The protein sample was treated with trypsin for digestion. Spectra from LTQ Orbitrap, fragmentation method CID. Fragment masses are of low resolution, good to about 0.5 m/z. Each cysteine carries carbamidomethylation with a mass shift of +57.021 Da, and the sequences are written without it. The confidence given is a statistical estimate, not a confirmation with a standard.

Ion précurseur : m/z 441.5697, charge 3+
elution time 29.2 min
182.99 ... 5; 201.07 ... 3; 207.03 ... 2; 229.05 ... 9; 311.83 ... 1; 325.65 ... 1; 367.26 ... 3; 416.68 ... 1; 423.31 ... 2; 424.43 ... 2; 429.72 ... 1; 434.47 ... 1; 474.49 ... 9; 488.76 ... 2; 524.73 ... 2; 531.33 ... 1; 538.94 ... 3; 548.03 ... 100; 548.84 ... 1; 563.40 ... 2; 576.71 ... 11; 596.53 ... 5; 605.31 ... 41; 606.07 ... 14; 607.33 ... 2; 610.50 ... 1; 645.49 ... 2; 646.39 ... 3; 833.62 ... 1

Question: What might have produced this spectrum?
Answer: LDFDRLESISK
Estimated probability: 99%
Alternative assignments: none

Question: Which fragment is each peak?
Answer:
a2	201.07
b2	229.05
y8++	474.49
y9-H2O++	538.94
y9++	548.03
y5	563.40
y10-H2O++	596.53
y10++	605.31

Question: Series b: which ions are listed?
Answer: b2.

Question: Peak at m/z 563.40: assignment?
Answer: It is y5 at m/z 563.40: the last 5 residues (ESISK), charge 1+.